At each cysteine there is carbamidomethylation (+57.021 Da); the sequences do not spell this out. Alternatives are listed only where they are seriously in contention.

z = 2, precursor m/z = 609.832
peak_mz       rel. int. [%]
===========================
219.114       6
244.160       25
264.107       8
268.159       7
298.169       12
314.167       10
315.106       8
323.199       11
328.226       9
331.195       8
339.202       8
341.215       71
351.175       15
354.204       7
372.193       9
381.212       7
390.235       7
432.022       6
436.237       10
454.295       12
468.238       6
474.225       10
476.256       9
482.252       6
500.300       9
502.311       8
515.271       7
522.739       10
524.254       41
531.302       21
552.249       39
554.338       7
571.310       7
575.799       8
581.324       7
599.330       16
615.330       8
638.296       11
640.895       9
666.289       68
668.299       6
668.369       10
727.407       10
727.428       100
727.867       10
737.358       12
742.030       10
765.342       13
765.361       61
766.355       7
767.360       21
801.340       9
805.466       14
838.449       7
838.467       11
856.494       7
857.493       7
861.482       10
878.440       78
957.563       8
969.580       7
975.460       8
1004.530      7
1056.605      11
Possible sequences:
- Q[-17.0265]VFGHNVIPPK, very low
Measured neutral mass: 1217.649 Da
Peaks accounted for: 244.160 y2; 341.215 y3; 351.175 int(HNV); 454.295 y4; 524.254 a5; 552.249 b5; 638.296 a6; 666.289 b6; 737.358 a7; 765.361 b7; 861.482 y8; 878.440 b8

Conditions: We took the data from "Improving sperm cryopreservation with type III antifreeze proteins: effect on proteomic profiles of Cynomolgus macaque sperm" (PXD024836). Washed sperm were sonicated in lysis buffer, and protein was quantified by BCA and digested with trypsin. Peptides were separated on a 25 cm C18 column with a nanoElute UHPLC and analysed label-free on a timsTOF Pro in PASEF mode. Sample conditions: organism: Macaca fascicularis; material: sperm. Enzyme: trypsin. Spectrometer: timsTOF Pro.